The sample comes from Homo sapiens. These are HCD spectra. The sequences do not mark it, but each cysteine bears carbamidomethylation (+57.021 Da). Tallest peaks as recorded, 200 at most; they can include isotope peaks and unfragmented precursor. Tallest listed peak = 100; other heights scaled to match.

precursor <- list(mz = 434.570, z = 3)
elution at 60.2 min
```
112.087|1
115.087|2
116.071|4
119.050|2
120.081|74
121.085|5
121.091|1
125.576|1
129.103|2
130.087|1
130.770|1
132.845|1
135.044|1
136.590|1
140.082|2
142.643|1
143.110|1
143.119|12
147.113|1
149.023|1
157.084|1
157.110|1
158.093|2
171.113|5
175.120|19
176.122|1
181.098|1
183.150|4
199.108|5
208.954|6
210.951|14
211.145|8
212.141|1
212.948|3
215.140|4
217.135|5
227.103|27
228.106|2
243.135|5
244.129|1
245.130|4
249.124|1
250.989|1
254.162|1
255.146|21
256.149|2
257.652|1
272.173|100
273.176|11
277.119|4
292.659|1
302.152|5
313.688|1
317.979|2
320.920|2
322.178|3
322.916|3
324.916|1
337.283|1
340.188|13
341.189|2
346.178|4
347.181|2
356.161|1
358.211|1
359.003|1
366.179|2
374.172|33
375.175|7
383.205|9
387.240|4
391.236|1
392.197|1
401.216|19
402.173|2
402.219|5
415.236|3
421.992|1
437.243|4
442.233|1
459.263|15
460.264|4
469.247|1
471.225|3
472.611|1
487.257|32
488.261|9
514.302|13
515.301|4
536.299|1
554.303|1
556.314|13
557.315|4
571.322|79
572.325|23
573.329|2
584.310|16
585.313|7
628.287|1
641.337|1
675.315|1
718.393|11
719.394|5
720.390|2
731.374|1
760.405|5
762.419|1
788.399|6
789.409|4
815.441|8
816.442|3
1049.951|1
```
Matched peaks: y1 at 175.120 | y2 at 272.173 | y2 2+ at 136.590 | y3 at 401.216 | y4 at 514.302 | y4 2+ at 257.652 | y5 at 571.322 | y6 at 718.393 | y7 at 815.441 | b2 at 211.145 | b3 at 340.188 | b4 at 487.257 | b5 at 584.310 | b6 at 731.374 | b7 at 788.399 | y1-H2O at 157.110 | y1-NH3 at 158.093 | y2-H2O at 254.162 | y2-NH3 at 255.146 | y3-H2O at 383.205 | b3-H2O at 322.178 | b4-H2O at 469.247 | a2 at 183.150 | a4 at 459.263 | a5 at 556.314 | a7 at 760.405 | int. GL-CO at 143.119 | int. GL at 171.113 | int. PE-CO at 199.108 | int. LE-CO at 215.140 | int. FP-CO at 217.135 | int. PE at 227.103 | int. LE at 243.135 | int. FP at 245.130 | int. EF-CO at 249.124 | int. EF at 277.119 | int. PFG at 302.152 | int. PEF-H2O at 356.161 | int. PEF at 374.172 | int. FPF at 392.197 | int. PFGL at 415.236 | int. PEFP at 471.225 | int. PEFPFG at 675.315 | Imm-R-NH3 at 112.087 | Imm-F at 120.081 | Imm-F isotope at 121.085 | y1 isotope at 176.122 | int. PE isotope at 228.106 | y2-NH3 isotope at 256.149 | y2 isotope at 273.176 | b3 isotope at 341.189 | int. PEF isotope at 375.175 | y3 isotope at 402.219 | a4 isotope at 460.264 | b4 isotope at 488.261 | y4 isotope at 515.301 | a5 isotope at 557.315 | y5 isotope at 572.325 | y5 2nd isotope at 573.329 | b5 isotope at 585.313 | y6 isotope at 719.394 | b7 isotope at 789.409 | y7 isotope at 816.442
Putative peptide: LPEFPFGLEPR (0.99)
Formula: C63H92N14O16; Monoisotopic mass: 1300.6816 Da; Explained intensity: 89%; Bond coverage: 9 of 10; From protein: Betaine--homocysteine S-methyltransferase 1 (BHMT, Q93088); Precursor neutral mass: 1300.688 Da